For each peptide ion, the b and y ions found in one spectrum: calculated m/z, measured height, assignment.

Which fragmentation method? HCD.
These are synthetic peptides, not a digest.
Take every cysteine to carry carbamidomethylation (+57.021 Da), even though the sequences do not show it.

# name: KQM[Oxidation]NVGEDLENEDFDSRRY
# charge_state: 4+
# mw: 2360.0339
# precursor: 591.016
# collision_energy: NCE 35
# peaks
> 182.081,76 y1
> 202.602,7 b3++
> 257.161,5 b2
> 259.623,5 b4++
> 291.161,36 y4++
> 309.157,5 b5++
> 337.668,5 b6++
> 338.182,7 y2
> 404.196,14 b3
> 422.209,55 y6++
> 479.723,21 y7++
> 516.245,2 b9++
> 518.239,55 b4
> 520.230,12 y12+++
> 544.244,12 y8++
> 581.315,19 y4
> 601.265,100 y9++
> 617.308,24 b5
> 665.787,100 y10++
> 674.329,17 b6
> 722.329,67 y11++
> 779.842,62 y12++
> 803.372,7 b7
> 843.411,5 y6
> 844.363,19 y13++
> 872.874,48 y14++
> 918.399,21 b8
> 1012.437,7 b17++

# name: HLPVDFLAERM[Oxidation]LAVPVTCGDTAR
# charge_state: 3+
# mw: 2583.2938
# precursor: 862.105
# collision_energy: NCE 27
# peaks
> 175.119,3 y1
> 251.150,89 b2
> 347.204,6 y3
> 488.729,4 y9++
> 562.298,1 b5
> 630.324,1 y12++
> 755.398,3 b13++
> 804.932,4 b14++
> 881.932,1 y16++
> 938.474,1 y17++
> 976.452,10 y9
> 1012.009,4 y18++
> 1146.557,1 y11
> 1167.583,100 y21++
> 1224.125,3 y22++
> 1259.641,1 y12

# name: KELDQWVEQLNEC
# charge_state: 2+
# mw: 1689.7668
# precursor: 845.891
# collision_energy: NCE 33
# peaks
> 179.048,100 y1
> 258.145,5 b2
> 308.091,28 y2
> 371.229,13 b3
> 400.701,4 b6++
> 422.134,30 y3
> 486.256,19 b4
> 514.756,5 b8++
> 535.218,9 y4
> 578.785,4 b9++
> 614.314,18 b5
> 635.327,2 b10++
> 663.277,5 y5
> 756.870,6 b12++
> 792.319,2 y6
> 800.394,31 b6
> 899.462,44 b7
> 1028.505,21 b8
> 1156.563,23 b9
> 1269.647,11 b10
> 1383.690,3 b11

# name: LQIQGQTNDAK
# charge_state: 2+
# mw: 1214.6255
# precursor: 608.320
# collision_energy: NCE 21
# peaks
> 147.113,3 y1
> 218.150,8 y2
> 242.150,100 b2
> 333.177,2 y3
> 355.234,25 b3
> 431.207,1 y8++
> 447.220,4 y4
> 483.293,13 b4
> 487.749,20 y9++
> 540.314,2 b5
> 548.267,8 y5
> 551.778,12 y10++
> 668.373,3 b6
> 676.326,4 y6
> 733.348,40 y7
> 769.420,1 b7
> 861.406,38 y8
> 974.490,79 y9
> 998.490,5 b9
> 1069.527,2 b10

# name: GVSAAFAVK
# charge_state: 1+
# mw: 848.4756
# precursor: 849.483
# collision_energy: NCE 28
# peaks
> 147.113,11 y1
> 157.097,2 b2
> 244.129,6 b3
> 246.181,13 y2
> 315.166,14 b4
> 317.218,55 y3
> 386.203,36 b5
> 464.287,72 y4
> 533.272,40 b6
> 535.324,31 y5
> 604.309,100 b7
> 606.361,16 y6
> 693.393,31 y7
> 703.377,41 b8

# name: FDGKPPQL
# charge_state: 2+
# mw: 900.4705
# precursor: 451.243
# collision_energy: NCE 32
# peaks
> 132.102,11 y1
> 260.160,3 y2
> 263.103,9 b2
> 357.213,9 y3
> 454.266,100 y4
> 545.272,3 b5
> 582.361,2 y5
> 639.382,16 y6
> 642.325,2 b6
> 754.409,16 y7
> 770.383,3 b7